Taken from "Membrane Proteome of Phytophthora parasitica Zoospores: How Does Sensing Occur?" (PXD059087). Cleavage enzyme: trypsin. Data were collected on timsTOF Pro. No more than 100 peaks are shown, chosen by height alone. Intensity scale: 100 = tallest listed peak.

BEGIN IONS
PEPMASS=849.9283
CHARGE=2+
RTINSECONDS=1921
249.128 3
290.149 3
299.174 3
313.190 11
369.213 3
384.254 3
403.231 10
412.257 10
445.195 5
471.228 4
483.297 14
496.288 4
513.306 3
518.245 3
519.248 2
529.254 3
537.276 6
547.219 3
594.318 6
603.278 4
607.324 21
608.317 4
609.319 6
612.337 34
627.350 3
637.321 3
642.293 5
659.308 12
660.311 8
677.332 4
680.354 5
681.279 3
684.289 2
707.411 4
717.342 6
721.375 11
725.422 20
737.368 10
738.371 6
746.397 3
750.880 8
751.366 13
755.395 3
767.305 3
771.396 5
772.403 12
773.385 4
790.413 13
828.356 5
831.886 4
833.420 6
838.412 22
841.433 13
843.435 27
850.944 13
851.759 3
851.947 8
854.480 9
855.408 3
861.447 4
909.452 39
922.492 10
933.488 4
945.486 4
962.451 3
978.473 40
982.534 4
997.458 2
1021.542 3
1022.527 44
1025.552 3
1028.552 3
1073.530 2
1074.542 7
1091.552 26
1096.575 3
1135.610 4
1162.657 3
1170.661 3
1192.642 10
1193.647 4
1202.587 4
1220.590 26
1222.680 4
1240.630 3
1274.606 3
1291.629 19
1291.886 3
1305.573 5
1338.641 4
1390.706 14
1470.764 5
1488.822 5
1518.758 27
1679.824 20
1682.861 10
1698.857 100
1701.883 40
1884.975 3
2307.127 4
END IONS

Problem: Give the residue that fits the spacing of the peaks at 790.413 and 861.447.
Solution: They sit 71.034 apart, and that matches alanine (A) (residue mass 71.037).

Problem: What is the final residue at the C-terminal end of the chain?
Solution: Arginine, written R.

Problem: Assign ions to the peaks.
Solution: 537.276 (y(5)); 608.317 (y(6) +A); 737.368 (y(7) +E); 838.412 (y(8) +T); 909.452 (y(9) +A); 1022.527 (y(10) +L); 1135.610 (y(11) +L); 1192.642 (y(12) +G); 677.332 (b(7)); 790.413 (b(8) +L); 861.447 (b(9) +A); 1091.552 (b(11) +TE); 547.219 (b(6)-NH3); 659.308 (b(7)-H2O); 772.403 (b(8)-H2O); 773.385 (b(8)-NH3); 843.435 (b(9)-H2O); 945.486 (b(10)-NH3); 1073.530 (b(11)-H2O); 1202.587 (b(13)-NH3); 841.433 (precursor-NH3(2+)); 1698.857 (precursor); 660.311 (b(7)-H2O M+1); 738.371 (y(7) M+1); 1193.647 (y(12) M+1)

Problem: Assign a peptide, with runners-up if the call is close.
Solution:
1) GTFNSGLLATEAGTFGR	confident

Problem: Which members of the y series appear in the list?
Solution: y5, y6, y7, y8, y9, y10, y11 and y12.